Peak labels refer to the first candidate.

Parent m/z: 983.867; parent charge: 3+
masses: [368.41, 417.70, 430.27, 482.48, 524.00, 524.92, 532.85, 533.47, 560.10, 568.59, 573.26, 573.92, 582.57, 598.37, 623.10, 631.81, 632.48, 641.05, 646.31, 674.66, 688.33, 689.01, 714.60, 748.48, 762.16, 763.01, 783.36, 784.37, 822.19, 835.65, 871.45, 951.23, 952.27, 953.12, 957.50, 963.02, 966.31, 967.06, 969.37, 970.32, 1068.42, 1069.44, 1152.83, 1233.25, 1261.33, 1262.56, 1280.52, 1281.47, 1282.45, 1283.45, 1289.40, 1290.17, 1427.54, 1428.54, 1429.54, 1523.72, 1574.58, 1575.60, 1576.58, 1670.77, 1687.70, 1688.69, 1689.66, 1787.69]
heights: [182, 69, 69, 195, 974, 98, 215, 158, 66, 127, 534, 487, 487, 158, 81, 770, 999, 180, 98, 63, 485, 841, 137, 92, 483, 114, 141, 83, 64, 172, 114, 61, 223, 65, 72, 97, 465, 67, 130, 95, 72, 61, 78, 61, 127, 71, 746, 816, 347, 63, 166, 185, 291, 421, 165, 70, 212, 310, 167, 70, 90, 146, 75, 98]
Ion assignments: y5 at 646.31; y6 at 783.36; y7 at 969.37; y8 at 1068.42; y10 at 1280.52; y10++ at 641.05; y11 at 1427.54; y11++ at 714.60; y12 at 1574.58; y13 at 1687.70; b2 at 430.27; b4 at 598.37; b5++ at 368.41; b6++ at 417.70; b7++ at 482.48; b8++ at 532.85; b9++ at 582.57; b10++ at 631.81; b11++ at 688.33; b12++ at 762.16; b18++ at 1152.83; b19+++ at 822.19; b20++ at 1289.40; y7-H2O at 951.23; y7-NH3 at 952.27; y13-NH3 at 1670.77; y6 iso1 at 784.37; y7-NH3 iso1 at 953.12; y7 iso1 at 970.32; y8 iso1 at 1069.44
Possible identities:
* [TMT6plex]-TVPAHVETVVLFFPDVWHC[Carbamidomethyl]LPTR, probability 0.99
Chemical formula: C136[13C]4H210N33[15N]O34S; Monoisotopic mass: 2948.5574 Da; Share of listed intensity explained: 41%; Cleavages seen: 17 of 22; Observed mass: 2948.579 Da; Residues the ladder does not order: T1-V2, P3-A4, P14-D15, P21-R23

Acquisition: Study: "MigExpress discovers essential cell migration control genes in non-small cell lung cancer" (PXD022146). This one is from Homo sapiens. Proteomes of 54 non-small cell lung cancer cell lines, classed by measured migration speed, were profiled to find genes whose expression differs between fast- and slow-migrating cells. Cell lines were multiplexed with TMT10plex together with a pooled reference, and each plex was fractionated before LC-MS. Urea lysis, in-solution tryptic digestion, SepPAK cleanup, TMT10plex labelling, trimodal mixed-mode fractionation into 32 fractions; DDA multi-notch MS3 on Orbitrap Fusion Lumos, 1 h gradient per fraction. Recorded for this sample: material: cultured cells (cell lysate); medium: RPMI with 10% FBS. For digestion, trypsin was used. The instrument was Orbitrap Fusion Lumos, and the fragmentation method was CID. The fragment scans are low resolution (about ±0.5 m/z).